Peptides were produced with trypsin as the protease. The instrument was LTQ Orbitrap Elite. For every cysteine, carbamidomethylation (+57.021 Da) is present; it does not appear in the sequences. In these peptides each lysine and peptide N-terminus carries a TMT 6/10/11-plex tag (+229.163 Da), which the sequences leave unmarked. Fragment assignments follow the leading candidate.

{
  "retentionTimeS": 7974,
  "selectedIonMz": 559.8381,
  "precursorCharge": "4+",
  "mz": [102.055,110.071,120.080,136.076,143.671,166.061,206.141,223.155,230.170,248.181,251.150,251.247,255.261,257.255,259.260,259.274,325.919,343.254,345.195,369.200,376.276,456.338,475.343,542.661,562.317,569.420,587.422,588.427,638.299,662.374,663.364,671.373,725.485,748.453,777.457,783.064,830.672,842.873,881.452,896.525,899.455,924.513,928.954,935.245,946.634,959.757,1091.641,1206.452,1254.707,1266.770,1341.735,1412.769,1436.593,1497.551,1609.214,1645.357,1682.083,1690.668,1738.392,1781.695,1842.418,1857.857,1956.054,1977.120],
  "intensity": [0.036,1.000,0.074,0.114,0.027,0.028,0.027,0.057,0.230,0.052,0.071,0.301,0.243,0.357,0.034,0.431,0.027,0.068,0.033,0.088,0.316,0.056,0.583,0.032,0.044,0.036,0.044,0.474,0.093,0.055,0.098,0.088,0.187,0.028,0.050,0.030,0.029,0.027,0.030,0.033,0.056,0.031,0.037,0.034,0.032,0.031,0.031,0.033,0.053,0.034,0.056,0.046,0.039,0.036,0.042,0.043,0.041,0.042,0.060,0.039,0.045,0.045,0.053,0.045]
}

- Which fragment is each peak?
  376.28 -> y1, 475.34 -> y2, 588.43 -> y3, 725.49 -> y4, 587.42 -> b1, 1091.64 -> b5, 1254.71 -> b6, 1341.74 -> b7, 671.37 -> b7++, 1412.77 -> b8, 662.37 -> b7-H2O++, 223.16 -> internal HL-CO, 251.15 -> internal HL, 102.06 -> immonium E, 110.07 -> immonium H, 120.08 -> immonium F, 136.08 -> immonium Y, 230.17 -> intact tag

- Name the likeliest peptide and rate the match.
  KIDFEYSAVHLVK
Confidence in the match: 99%
Other candidates: -

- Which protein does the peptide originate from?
  maleylacetoacetate isomerase (MGAL_10B063054, A0A8B6HUZ7), residues 26 to 38.

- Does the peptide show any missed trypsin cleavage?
  Count: 1. Location: after K1.

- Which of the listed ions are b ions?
  b1, b5, b6, b7 and b8.

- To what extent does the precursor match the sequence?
  The theoretical value, m/z 559.8382, yields a relative error of -0.1 ppm.